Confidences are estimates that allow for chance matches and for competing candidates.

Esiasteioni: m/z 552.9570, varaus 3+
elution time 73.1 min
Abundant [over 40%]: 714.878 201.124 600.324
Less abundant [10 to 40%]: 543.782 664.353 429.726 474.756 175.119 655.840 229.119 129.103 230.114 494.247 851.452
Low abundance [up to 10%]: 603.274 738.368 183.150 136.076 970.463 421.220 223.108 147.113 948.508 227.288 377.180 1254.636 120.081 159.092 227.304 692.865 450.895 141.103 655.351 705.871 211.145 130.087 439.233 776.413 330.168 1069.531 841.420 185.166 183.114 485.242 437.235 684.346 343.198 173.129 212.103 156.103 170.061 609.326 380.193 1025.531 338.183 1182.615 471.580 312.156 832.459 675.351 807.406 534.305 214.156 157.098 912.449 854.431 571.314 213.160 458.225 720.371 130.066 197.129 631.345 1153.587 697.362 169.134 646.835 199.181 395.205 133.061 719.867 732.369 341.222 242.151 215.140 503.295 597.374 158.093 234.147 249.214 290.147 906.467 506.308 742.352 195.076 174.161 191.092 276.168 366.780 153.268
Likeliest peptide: DITQLVEVRPESDR (99%)
Monoisotopic mass: 1655.8479 Da; Intensity explained: 67%; Backbone bonds with an ion: 11 of 13; Residues the ladder does not order: D1-I2, P10-E11
Peak identities:
- 158.093: y1-NH3
- 175.119: y1
- 185.166: int(LV-CO)
- 197.129: int(IT-H2O)
- 201.124: a2
- 212.103: int(TQ-H2O)
- 213.160: int(LV)
- 214.156: int(QL-CO)
- 215.140: int(IT)
- 229.119: b2
- 230.114: int(TQ)
- 242.151: int(QL)
- 290.147: y2
- 312.156: b3-H2O
- 330.168: b3
- 341.222: int(QLV)
- 343.198: int(ITQ)
- 377.180: y3
- 380.193: y6(2+)
- 429.726: y7(2+)
- 458.225: b4
- 485.242: y8-H2O(2+)
- 494.247: y8(2+)
- 543.782: y9(2+)
- 571.314: b5
- 600.324: y10(2+)
- 603.274: y5
- 655.351: y11-H2O(2+)
- 655.840: y11-NH3(2+)
- 664.353: y11(2+)
- 705.871: y12-H2O(2+)
- 714.878: y12(2+)
- 742.352: y6-NH3
- 841.420: y7-NH3
- 970.463: y8-NH3
- 1069.531: y9-NH3
- 1182.615: y10-NH3

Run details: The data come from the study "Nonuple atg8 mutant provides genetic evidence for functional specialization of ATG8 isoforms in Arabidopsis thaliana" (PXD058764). The biological source of the sample is Arabidopsis thaliana. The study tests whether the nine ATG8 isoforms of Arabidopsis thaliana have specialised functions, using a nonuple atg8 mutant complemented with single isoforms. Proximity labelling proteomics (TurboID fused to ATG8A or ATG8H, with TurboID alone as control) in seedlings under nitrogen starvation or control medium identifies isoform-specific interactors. Experimental condition: strain: Col-0; material: seedlings, 7-day-old; extract: streptavidin pull-down of biotinylated proteins, on-bead trypsin digest. Enzyme used for proteolysis: trypsin. Fragmentation was carried out by HCD, with Orbitrap Exploris 480 as the instrument.